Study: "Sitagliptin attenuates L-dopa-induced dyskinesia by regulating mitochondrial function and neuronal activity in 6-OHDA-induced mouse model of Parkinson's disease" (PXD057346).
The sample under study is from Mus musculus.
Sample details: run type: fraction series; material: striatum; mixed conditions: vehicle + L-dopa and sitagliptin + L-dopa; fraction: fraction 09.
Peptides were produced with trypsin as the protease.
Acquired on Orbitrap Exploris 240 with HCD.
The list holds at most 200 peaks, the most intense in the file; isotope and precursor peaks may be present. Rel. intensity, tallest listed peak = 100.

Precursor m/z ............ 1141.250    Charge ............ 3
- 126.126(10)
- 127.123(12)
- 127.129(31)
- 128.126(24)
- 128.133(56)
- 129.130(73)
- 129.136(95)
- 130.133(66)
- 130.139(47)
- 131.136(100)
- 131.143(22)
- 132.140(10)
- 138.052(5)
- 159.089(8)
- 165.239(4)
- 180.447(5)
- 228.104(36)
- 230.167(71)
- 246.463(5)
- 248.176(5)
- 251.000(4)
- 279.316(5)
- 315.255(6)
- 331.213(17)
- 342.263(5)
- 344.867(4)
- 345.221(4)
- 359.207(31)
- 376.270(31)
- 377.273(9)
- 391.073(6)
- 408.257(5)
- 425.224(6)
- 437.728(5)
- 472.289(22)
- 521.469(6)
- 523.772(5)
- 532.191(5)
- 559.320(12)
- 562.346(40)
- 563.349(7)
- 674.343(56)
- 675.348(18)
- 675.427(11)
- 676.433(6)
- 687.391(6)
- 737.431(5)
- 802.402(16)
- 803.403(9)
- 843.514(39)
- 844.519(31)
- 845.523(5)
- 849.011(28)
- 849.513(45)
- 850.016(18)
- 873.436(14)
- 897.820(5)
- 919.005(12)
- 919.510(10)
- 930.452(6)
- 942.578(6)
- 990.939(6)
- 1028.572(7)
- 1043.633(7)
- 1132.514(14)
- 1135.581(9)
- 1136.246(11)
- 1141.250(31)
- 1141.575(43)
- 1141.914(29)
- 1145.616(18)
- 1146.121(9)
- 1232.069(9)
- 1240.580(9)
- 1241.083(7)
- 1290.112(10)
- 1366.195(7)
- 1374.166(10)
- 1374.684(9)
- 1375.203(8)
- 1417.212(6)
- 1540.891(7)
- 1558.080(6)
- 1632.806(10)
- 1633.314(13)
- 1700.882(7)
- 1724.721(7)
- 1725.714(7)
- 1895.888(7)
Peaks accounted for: 376.270 -> y1 +K[TMT6plex], 562.346 -> y2 +W, 675.427 -> y3 +I, 843.514 -> y5 +PA, 942.578 -> y6 +V, 1043.633 -> y7 +T, 849.011 -> y12++, 1145.616 -> y17++, 359.207 -> b1 +[TMT6plex]-E, 472.289 -> b2 +L, 559.320 -> b3 +S, 674.343 -> b4 +D, 802.402 -> b5 +Q, 873.436 -> b6 +A, 930.452 -> b7 +G, 1132.514 -> b9 +SD, 990.939 -> b16++, 1240.580 -> b20++, 1290.112 -> b21++ +V, 1374.166 -> b23++ +PA, 1366.195 -> y22-NH3++, 1232.069 -> b20-NH3++, 331.213 -> a1, 1135.581 -> precursor-NH3+++, 1141.250 -> precursor+++, 159.089 -> immonium W, 230.167 -> intact tag, 126.126 -> reporter ion, 127.123 -> reporter ion, 127.129 -> reporter ion, 128.126 -> reporter ion, 128.133 -> reporter ion, 129.130 -> reporter ion, 129.136 -> reporter ion, 130.133 -> reporter ion, 130.139 -> reporter ion, 131.136 -> reporter ion, 131.143 -> reporter ion, 132.140 -> reporter ion 13C, 377.273 -> y1 13C, 563.349 -> y2 13C, 675.348 -> b4 13C, 676.433 -> y3 13C, 803.403 -> b5 13C, 844.519 -> y5 13C, 845.523 -> y5 13C2, 849.513 -> y12++ 13C, 850.016 -> y12++ 13C2, 1141.575 -> precursor+++ 13C, 1141.914 -> precursor+++ 13C2, 1146.121 -> y17++ 13C, 1241.083 -> b20++ 13C
Plausible peptides:
1. [TMT6plex]-ELSDQAGSDFEN[Deamidated]SDVRWVITVPAIWK[TMT6plex], 0.90
Modified residues: a TMT 6/10/11-plex tag on the N-terminus, deamidation on N12 and a TMT 6/10/11-plex tag on K26 | Formula: C149[13C]8H239N35[15N]2O48 | Theoretical neutral mass: 3420.7607 Da | Protein: Heat shock 70 kDa protein 12A (Hspa12a, Q8K0U4) | Location: 183-208 | Taxon: Mus musculus | Precursor neutral mass: 3420.728 Da | Order not fixed by the main ion series: S8-D9, F10-D14, V15-R16, W17-I19, P22-A23